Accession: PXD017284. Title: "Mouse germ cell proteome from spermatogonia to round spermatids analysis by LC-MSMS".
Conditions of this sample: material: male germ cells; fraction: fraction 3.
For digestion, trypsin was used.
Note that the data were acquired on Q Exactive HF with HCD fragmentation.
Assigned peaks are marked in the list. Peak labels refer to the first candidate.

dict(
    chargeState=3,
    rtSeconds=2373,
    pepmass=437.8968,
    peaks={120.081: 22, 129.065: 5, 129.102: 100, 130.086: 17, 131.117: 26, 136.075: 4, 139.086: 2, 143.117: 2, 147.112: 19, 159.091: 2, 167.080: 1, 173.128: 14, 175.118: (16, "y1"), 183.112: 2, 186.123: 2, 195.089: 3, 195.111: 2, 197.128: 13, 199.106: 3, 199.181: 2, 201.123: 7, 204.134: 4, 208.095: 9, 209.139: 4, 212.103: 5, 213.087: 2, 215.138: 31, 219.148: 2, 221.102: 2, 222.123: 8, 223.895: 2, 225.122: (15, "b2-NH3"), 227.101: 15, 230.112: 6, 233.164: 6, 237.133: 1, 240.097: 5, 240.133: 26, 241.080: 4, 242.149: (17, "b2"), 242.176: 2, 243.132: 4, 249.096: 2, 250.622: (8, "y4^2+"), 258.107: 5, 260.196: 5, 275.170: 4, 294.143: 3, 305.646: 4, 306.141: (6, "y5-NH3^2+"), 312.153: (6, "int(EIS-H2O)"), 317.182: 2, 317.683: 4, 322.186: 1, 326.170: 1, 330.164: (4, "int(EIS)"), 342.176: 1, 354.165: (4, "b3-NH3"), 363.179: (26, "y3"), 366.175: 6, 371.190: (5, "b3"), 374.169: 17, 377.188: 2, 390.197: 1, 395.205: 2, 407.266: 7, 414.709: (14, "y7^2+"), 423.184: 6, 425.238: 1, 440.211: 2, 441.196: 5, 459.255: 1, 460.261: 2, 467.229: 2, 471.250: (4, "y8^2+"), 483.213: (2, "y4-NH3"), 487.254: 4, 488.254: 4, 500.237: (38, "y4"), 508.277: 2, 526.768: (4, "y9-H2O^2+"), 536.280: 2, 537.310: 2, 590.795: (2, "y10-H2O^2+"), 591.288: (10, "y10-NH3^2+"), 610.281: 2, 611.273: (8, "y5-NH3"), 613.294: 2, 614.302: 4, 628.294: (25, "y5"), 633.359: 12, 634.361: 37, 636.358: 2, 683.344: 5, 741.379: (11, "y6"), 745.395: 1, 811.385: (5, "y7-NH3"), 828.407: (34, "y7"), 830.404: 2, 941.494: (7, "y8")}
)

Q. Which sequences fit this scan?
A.
- LQEISLQHGMR, probability 0.99